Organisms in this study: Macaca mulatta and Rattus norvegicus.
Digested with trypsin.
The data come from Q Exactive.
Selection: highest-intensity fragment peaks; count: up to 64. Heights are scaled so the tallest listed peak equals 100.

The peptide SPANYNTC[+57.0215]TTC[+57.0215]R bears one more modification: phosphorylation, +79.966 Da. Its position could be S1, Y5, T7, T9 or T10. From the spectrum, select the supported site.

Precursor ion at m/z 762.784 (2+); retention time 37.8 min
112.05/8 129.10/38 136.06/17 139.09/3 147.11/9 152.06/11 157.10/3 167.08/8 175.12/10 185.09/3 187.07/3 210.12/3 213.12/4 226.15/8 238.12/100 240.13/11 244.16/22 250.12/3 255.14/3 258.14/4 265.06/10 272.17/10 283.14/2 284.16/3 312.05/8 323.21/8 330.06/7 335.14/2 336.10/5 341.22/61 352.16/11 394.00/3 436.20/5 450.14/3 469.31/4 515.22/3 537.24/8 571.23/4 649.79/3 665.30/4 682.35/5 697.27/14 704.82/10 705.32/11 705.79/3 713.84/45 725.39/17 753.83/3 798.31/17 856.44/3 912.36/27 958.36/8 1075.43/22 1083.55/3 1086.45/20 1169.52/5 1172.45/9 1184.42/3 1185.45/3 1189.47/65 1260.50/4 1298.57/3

It sits on S1: S[+79.9663]PANYNTC[+57.0215]TTC[+57.0215]R. Take b(2) at 265.06, y(8) at 1075.43 and y(9) at 1189.47: this evidence fits S1 and not Y5. y(7) at 912.36, y(8) at 1075.43 and y(9) at 1189.47 can be explained by S1 but not by T7. The evidence from y(7) at 912.36, y(8) at 1075.43 and y(9) at 1189.47 fits S1 and not T9.

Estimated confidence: 99%
Peaks accounted for:
b(2)-H3PO4	167.08
y(1)	175.12
b(3)-H3PO4	238.12
b(2)	265.06
int. PAN	283.14
b(3)	336.10
b(4)-H3PO4	352.16
y(3)	436.20
b(4)	450.14
b(5)-H3PO4	515.22
y(4)	537.24
y(5)	697.27
y(6)	798.31
y(7)	912.36
y(8)	1075.43
y(9)-NH3	1172.45
y(9)	1189.47
y(10)	1260.50